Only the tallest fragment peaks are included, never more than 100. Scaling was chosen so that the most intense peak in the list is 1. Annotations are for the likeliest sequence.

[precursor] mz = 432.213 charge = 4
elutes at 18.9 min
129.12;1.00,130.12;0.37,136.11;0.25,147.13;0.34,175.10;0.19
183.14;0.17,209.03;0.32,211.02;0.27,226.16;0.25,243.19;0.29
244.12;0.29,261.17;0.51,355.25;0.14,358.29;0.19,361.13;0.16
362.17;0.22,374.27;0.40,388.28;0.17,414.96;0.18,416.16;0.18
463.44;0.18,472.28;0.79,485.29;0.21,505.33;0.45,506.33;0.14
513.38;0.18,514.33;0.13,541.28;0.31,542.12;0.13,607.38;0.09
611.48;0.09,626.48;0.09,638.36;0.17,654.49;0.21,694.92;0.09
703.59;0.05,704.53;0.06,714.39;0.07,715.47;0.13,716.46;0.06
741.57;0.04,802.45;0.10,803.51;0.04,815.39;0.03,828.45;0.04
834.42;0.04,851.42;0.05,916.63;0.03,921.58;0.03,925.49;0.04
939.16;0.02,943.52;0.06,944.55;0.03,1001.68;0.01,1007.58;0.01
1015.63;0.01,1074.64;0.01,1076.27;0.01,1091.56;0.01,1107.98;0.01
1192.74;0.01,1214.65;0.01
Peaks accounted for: y1-18 129.12 | y1 147.13 | b2-17 226.16 | b2 243.19 | y2-17 244.12 | y2 261.17 | y3 374.27 | b7^2+ 414.96 | b8-18^2+ 463.44 | b8^2+ 472.28 | y4 505.33 | y4 13C 506.33 | b10^2+ 611.48 | b6 741.57 | b7 828.45 | b8-18 925.49 | b8 943.52 | b8 13C 944.55 | b9 1074.64
Best candidate: KNKEQLSDMM[Oxidation]MINK
ID confidence: 65%
Other possibilities: KNKEQLSDM[Oxidation]MMINK (30%)
Protein match: Ras GTPase-activating-like protein IQGAP1 (IQGAP1, P46940)
Taxon: Homo sapiens
Neutral mass: 1724.823 Da

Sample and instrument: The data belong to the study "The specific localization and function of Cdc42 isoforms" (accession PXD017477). The material is from Homo sapiens. Sample details: strain: HEK; material: cell lysate; extract: GFP-Trap immunoprecipitation, on-bead trypsin/LysC digest; time: 2 days after transfection. Digestion was done with trypsin. Note that the data were acquired on Orbitrap Fusion with HCD fragmentation. Fragment masses are of low resolution, good to about 0.5 m/z.